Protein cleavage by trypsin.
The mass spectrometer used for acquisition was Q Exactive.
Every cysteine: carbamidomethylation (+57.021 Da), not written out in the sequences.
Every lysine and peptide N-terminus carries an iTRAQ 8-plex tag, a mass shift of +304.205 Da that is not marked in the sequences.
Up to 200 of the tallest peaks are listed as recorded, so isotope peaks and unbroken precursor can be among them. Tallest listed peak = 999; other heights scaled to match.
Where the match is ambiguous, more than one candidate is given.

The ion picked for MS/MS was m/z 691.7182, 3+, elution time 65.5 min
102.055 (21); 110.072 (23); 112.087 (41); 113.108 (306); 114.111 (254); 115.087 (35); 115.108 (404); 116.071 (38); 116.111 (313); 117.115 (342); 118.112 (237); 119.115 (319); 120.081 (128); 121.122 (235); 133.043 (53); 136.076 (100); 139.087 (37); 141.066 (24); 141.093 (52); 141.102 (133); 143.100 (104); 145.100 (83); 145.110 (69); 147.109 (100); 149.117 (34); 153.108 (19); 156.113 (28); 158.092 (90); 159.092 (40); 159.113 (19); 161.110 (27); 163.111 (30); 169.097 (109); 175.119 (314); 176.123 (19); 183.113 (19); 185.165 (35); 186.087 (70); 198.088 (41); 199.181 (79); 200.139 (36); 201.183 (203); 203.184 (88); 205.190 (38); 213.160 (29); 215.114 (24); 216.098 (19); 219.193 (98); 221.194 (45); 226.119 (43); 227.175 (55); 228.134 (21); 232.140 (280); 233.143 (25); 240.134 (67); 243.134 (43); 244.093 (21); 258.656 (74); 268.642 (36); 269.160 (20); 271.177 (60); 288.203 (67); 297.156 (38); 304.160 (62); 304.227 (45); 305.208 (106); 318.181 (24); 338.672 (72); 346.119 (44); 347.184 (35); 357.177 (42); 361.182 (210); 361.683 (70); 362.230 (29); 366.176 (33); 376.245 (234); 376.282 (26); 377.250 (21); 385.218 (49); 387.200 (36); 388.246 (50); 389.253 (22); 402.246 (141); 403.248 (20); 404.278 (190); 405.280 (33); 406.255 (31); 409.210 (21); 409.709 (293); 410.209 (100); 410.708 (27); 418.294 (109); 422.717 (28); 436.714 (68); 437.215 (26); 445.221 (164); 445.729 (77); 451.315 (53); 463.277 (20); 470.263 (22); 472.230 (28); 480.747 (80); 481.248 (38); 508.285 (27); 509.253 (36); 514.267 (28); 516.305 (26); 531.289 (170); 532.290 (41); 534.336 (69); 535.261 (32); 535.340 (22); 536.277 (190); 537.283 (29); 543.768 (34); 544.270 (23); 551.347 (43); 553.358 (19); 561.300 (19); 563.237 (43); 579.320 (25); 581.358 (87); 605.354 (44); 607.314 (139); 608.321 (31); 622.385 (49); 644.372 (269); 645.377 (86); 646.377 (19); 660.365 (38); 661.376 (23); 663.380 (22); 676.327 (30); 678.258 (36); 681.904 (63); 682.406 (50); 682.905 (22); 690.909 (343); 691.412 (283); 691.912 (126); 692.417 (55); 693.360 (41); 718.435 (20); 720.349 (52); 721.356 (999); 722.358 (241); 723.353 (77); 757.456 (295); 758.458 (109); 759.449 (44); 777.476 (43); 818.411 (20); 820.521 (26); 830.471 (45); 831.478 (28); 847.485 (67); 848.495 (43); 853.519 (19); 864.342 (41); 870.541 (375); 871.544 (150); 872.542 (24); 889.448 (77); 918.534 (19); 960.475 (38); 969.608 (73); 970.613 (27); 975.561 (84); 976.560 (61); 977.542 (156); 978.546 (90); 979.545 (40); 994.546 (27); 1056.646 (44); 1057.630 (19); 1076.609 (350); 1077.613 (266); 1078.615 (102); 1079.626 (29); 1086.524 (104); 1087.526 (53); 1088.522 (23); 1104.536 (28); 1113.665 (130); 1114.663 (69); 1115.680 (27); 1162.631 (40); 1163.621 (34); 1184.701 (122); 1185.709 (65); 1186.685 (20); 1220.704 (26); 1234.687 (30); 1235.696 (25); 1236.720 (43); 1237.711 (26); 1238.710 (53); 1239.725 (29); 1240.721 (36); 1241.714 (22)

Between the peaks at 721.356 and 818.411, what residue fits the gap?
The difference is 97.055, which corresponds to proline (P), residue mass 97.053.

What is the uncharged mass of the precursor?
The m/z less the proton mass (1.00728), all multiplied by 3, is 2072.133 Da.

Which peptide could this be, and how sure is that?
1) ACANPAAGSVILLENLR, near certain, 99%

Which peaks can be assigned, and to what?
721.356 [b4] | 115.108 [tag reporter] | 870.541 [y7] | 117.115 [tag reporter] | 119.115 [tag reporter] | 175.119 [y1] | 116.111 [tag reporter] | 113.108 [tag reporter] | 757.456 [y6] | 644.372 [y5] | 114.111 [tag reporter] | 722.358 [b4 isotope] | 118.112 [tag reporter] | 121.122 [tag reporter] | 536.277 [b2] | 531.289 [y4] | 871.544 [y7 isotope] | 402.246 [y3] | 607.314 [b3] | 141.102 [internal PA-CO] | 1113.665 [y10] | 1184.701 [y11] | 758.458 [y6 isotope] | 169.097 [internal PA] | 1086.524 [b9-H2O] | 158.092 [y1-NH3] | 645.377 [y5 isotope] | 199.181 [internal IL-CO] | 889.448 [b6] | 969.608 [y8] | 186.087 [internal AN] | 1114.663 [y10 isotope] | 240.134 [internal PAA] | 288.203 [y2] | 1185.709 [y11 isotope] | 271.177 [y2-NH3] | 227.175 [internal IL] | 1087.526 [b9-H2O isotope] | 1238.710 [y12-NH3] | 133.043 [imm. C(cam)] | 385.218 [y3-NH3] | 346.119 [internal CAN] | 1056.646 [y9] | 243.134 [internal LE] | 357.177 [internal LEN] | 693.360 [a4] | 198.088 [internal AGS-H2O] | 532.290 [y4 isotope] | 112.087 [imm. R-NH3] | 297.156 [internal PAAG] | 200.139 [internal NL-CO] | 185.165 [internal VI-CO] | 608.321 [b3 isotope] | 213.160 [internal VI] | 537.283 [b2 isotope] | 1104.536 [b9] | 514.267 [y4-NH3] | 508.285 [a2] | 970.613 [y8 isotope] | 579.320 [a3] | 872.542 [y7 2nd isotope] | 1088.522 [b9-H2O 2nd isotope] | 470.263 [internal LLEN] | 228.134 [internal NL] | 102.055 [imm. E] | 244.093 [internal EN] | 818.411 [b5] | 403.248 [y3 isotope] | 853.519 [y7-NH3] | 216.098 [internal AGS] | 176.123 [y1 isotope] | 646.377 [y5 2nd isotope]
Further peaks fit a co-eluting peptide: VFAVVITDGR, 2+, precursor 690.91. Ions: 232.140 [y2] | 551.347 [b2] | 561.300 [y5] | 622.385 [b3] | 660.365 [y6] | 820.521 [b5] | 830.471 [y8] | 977.542 [y9]